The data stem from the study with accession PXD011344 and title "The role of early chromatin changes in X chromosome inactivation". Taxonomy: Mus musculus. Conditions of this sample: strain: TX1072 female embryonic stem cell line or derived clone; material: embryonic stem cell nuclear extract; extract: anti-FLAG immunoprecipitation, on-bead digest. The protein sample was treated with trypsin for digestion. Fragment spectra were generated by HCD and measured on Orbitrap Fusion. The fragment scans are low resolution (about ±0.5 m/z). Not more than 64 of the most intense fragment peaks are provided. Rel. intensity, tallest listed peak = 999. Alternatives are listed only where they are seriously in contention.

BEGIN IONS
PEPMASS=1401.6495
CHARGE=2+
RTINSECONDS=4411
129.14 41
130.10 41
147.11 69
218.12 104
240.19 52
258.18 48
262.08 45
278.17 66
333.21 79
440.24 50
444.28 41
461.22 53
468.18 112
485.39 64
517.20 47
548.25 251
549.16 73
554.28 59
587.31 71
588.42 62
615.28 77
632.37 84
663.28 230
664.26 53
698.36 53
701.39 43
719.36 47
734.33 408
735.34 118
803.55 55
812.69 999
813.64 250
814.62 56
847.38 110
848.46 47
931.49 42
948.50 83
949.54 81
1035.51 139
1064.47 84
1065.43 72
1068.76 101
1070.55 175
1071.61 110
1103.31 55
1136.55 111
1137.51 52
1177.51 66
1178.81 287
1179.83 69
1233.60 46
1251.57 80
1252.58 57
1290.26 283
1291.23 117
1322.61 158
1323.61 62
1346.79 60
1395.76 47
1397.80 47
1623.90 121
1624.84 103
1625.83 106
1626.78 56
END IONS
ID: LGSLNFSTEDLSSEADTSTIADSQDAK
Conf.: very high
Mods: none | Chemical formula: C115H184N30O51 | Mass error: +4.2 ppm | Explained intensity: 46% | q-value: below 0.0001 | Source protein: Protein phosphatase Slingshot homolog 1 (Ssh1, Q76I79) | Location: 974-1000 | Organism: Mus musculus | Observed mass: 2801.284 Da | Residues whose order the peaks leave open: L1-S3, L4-N5, T8-D10, S12-E14
Interpreted peaks: 129.14 = y1-H2O, 130.10 = y1-NH3, 147.11 = y1, 218.12 = y2, 240.19 = b3-H2O, 258.18 = b3, 333.21 = y3, 444.28 = y4-NH3, 461.22 = y4, 468.18 = b5-NH3, 485.39 = b5, 548.25 = y5, 549.16 = y5 M+1, 615.28 = b6-NH3, 632.37 = b6, 663.28 = y6, 664.26 = y6 M+1, 701.39 = b7-H2O, 719.36 = b7, 734.33 = y7, 735.34 = y7 M+1, 847.38 = y8, 848.46 = y8 M+1, 948.50 = y9, 1035.51 = y10, 1064.47 = b10, 1065.43 = b10 M+1, 1136.55 = y11, 1137.51 = y11 M+1, 1177.51 = b11, 1233.60 = y12-H2O, 1251.57 = y12, 1252.58 = y12 M+1, 1322.61 = y13